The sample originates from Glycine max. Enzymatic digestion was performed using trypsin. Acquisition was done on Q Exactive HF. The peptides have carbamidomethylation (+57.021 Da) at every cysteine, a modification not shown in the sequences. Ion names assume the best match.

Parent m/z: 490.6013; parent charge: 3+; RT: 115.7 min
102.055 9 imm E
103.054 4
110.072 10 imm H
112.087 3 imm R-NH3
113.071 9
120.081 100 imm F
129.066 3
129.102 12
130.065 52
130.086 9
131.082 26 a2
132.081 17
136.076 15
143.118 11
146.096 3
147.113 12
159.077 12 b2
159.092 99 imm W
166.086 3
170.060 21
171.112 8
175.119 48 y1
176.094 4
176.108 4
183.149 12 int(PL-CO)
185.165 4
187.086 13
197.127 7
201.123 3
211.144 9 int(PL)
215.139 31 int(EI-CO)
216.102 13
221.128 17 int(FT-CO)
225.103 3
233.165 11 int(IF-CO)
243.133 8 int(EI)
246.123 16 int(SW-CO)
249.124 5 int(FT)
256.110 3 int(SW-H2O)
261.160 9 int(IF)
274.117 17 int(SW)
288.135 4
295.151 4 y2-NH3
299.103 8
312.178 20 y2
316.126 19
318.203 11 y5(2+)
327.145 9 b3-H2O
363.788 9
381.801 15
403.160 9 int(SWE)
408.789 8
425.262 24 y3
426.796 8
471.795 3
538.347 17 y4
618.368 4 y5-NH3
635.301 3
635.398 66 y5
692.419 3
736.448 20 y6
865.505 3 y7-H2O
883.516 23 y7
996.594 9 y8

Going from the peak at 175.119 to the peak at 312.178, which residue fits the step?
That is a gap of 137.059, so it matches histidine (H) (residue mass 137.059).

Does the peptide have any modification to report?
Modifications to report: none.

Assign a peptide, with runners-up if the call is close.
ASWEIFTPLLHR
Confidence in the match: near certain
Other candidates: none in contention

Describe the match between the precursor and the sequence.
With a calculated m/z of 490.6015, the error comes to -0.4 ppm.

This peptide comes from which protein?
Glucose-6-phosphate 1-dehydrogenase (LOC100806107, I1N7G1), residues 464 to 475.

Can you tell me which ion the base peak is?
The m/z 120.081 peak is imm F, meaning the immonium ion of phenylalanine.